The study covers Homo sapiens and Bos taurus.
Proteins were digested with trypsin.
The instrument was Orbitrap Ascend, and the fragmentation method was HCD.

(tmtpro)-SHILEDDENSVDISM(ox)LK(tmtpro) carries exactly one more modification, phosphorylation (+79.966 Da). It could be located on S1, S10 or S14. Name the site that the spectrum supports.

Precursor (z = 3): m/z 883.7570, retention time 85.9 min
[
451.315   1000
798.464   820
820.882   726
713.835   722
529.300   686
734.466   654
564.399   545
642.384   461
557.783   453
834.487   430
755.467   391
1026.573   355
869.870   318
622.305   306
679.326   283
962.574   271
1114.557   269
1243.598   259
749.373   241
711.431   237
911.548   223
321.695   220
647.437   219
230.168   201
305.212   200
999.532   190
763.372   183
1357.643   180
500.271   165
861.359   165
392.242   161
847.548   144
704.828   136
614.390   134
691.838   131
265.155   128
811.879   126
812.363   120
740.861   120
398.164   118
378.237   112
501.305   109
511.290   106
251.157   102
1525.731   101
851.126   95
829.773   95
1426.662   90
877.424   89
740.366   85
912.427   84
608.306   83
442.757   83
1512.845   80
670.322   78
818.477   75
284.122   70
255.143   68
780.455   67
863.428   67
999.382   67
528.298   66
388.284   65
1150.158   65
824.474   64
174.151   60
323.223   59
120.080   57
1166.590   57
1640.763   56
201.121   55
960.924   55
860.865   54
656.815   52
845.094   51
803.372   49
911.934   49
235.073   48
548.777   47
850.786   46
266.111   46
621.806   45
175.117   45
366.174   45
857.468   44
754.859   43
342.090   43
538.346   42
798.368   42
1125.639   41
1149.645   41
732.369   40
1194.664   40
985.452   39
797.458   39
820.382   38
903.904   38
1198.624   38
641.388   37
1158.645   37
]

The modification is assigned to S10: (tmtpro)-SHILEDDENS(ph)VDISM(ox)LK(tmtpro). Modification at S10 explains y(4) at 798.464, b(12)(2+) at 869.870 and y(6) at 1026.573; modification at S14 does not. Agreement with b(2) at 529.300, b(7)(2+) at 557.783 and b(3) at 642.384 is found for S10 but not for S1.

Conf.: 99%
What each peak is:
  451.315 y(1) +K(tmtpro)
  564.399 y(2) +L
  711.431 y(3) +M(ox)
  798.464 y(4) +S
  911.548 y(5) +I
  1026.573 y(6) +D
  1125.639 y(7) +V
  392.242 b(1) +(tmtpro)-S
  529.300 b(2) +H
  265.155 b(2)(2+)
  642.384 b(3) +I
  321.695 b(3)(2+)
  755.467 b(4) +L
  378.237 b(4)(2+)
  442.757 b(5)(2+) +E
  999.532 b(6) +D
  500.271 b(6)(2+)
  1114.557 b(7) +D
  557.783 b(7)(2+)
  1243.598 b(8) +E
  622.305 b(8)(2+)
  1357.643 b(9) +N
  679.326 b(9)(2+)
  812.363 b(11)(2+) +S(ph)V
  869.870 b(12)(2+) +D
  647.437 y(3)-CH4SO
  734.466 y(4)-CH4SO
  780.455 y(4)-H2O
  847.548 y(5)-CH4SO
  962.574 y(6)-CH4SO
  1194.664 y(8)-H3PO4
  511.290 b(2)-H2O
  548.777 b(7)-H2O(2+)
  670.322 b(9)-H2O(2+)
  1426.662 b(10)-H3PO4
  713.835 b(10)-H3PO4(2+)
  1525.731 b(11)-H3PO4
  763.372 b(11)-H3PO4(2+)
  1640.763 b(12)-H3PO4
  820.882 b(12)-H3PO4(2+)
  860.865 b(12)-H2O(2+)
  861.359 b(12)-NH3(2+)
  877.424 b(13)-H3PO4(2+)
  960.924 b(14)-H2O(2+)
  501.305 a(2)
  614.390 a(3)
  201.121 internal-IS
  235.073 internal-SM(ox)
  305.212 whole tag